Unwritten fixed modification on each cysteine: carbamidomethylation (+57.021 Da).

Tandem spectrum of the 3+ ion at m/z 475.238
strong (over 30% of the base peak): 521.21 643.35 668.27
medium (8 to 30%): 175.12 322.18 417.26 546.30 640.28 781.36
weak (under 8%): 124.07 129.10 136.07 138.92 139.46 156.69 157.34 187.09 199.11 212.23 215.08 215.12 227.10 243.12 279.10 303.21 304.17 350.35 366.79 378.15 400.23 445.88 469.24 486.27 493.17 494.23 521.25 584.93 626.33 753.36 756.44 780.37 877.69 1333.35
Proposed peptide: M(+15.99)LYD(-18.01)FLPENKR [0.75]
Measured neutral mass: 1422.692 Da
Annotated peaks:
- y5, 643.35
- b5, 668.27
- b4, 521.21
- y5(2+), 322.18
- y4, 546.30
- a5, 640.28
- y1, 175.12
- y3, 417.26
- b6, 781.36
- a6, 753.36
- y5-NH3, 626.33
- immonium Y, 136.07
- int PE-CO, 199.11
- y3-NH3, 400.23
- b2-H2O, 243.12
- y6, 756.44
- y2, 303.21
- prec-H2O(3+), 469.24
- int PE, 227.10

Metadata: Sample: Flavobacterium johnsoniae UW101. Sample conditions: strain: UW101; extract: SDS-PAGE gel bands, trypsin digest. Protease for the digest: trypsin. Instrument | Orbitrap Fusion Lumos.